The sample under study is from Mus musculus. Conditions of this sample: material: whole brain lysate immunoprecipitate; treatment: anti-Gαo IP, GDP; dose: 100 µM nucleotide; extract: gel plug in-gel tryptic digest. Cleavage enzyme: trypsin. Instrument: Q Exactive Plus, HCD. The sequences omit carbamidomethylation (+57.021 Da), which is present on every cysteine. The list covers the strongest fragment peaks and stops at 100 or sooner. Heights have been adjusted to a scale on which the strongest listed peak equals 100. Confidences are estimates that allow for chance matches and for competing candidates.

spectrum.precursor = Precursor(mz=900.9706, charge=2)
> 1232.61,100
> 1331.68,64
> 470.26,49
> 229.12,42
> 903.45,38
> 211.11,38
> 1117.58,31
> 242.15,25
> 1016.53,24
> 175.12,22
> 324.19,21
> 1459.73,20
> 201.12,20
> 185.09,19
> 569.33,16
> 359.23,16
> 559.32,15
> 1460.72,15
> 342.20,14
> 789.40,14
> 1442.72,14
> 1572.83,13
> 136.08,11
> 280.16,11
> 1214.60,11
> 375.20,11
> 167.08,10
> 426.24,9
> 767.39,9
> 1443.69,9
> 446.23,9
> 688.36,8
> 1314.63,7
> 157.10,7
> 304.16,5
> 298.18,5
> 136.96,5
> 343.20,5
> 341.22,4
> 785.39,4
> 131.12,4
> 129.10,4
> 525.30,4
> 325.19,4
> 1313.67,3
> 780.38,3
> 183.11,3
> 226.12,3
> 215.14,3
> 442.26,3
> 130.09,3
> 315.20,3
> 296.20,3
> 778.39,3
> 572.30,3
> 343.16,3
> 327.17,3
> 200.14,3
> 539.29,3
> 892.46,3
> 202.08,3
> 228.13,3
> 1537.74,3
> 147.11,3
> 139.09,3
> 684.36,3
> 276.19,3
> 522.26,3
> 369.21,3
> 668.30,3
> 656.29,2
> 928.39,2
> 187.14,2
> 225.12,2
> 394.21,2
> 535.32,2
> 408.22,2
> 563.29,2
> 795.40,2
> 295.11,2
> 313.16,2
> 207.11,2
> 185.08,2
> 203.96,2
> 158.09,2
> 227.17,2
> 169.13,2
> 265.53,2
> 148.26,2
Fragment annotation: y1 = 175.12; y2 = 304.16; y3 = 375.20; y4 = 446.23; y5 = 559.32; y6 = 688.36; y7 = 789.40; y8 = 903.45; y9 = 1016.53; y10 = 1117.58; y11 = 1232.61; y12 = 1331.68; y13 = 1459.73; y14 = 1572.83; b2 = 229.12; b3 = 342.20; b4 = 470.26; b5 = 569.33; b6 = 684.36; b7 = 785.39; y1-NH3 = 158.09; y11-H2O = 1214.60; y12-H2O = 1313.67; y13-NH3 = 1442.72; y14-NH3 2+ = 778.39; b2-H2O = 211.11; b3-H2O = 324.19; b7-H2O = 767.39; a2 = 201.12; a4 = 442.26; p-NH3 2+ = 892.46; int TL-CO = 187.14; int QV-CO = 200.14; int TL = 215.14; int QV = 228.13; int LQ = 242.15; int TLQ-H2O = 325.19; int LQV = 341.22; int QVD = 343.16; int TLQ = 343.20
Interpretation: (+26)-TTLQVDTLNTELAAER
Posterior probability: 90%
Competing matches: none
PTMs: an acetaldehyde adduct on the N-terminus; Precursor mass error: +0.1 ppm; Bonds covered: 14 of 15; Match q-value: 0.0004; Source protein: Myosin-10 (Myh10, Q61879); Position in protein: 1762-1777; Neutral mass: 1799.927 Da